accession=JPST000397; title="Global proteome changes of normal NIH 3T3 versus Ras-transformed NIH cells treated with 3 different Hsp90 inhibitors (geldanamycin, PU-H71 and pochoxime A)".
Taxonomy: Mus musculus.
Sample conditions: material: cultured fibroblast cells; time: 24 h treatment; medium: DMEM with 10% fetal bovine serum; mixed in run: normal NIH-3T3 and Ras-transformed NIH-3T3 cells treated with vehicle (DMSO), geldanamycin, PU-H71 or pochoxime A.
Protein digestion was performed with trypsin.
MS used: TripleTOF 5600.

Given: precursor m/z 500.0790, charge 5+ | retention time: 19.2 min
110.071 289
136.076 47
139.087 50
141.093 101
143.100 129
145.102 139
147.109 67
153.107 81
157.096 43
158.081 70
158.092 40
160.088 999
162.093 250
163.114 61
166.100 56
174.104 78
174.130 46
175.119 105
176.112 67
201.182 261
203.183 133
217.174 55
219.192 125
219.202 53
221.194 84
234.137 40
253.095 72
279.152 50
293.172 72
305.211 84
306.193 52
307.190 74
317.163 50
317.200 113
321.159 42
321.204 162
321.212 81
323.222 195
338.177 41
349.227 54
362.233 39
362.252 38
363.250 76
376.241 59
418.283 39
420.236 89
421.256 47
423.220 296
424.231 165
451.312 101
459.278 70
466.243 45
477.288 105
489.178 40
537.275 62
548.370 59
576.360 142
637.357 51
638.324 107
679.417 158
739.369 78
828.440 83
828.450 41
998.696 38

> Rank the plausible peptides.
  [iTRAQ8plex]-ATVHDPETGK[iTRAQ8plex]LTTAQYR, firm, 99%

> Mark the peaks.
175.119 = y1 +R, 338.177 = y2 +Y, 466.243 = y3 +Q, 537.275 = y4 +A, 638.324 = y5 +T, 739.369 = y6 +T, 576.360 = b3 +[iTRAQ8plex]-ATV, 828.450 = b5 +HD, 158.092 = y1-NH3, 321.159 = y2-NH3, 459.278 = b2-H2O, 548.370 = a3, 110.071 = imm(H), 136.076 = imm(Y), 305.211 = tag ion

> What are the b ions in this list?
b3 and b5.

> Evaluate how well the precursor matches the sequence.
The m/z calculates to 500.0791, so the error is -0.3 ppm.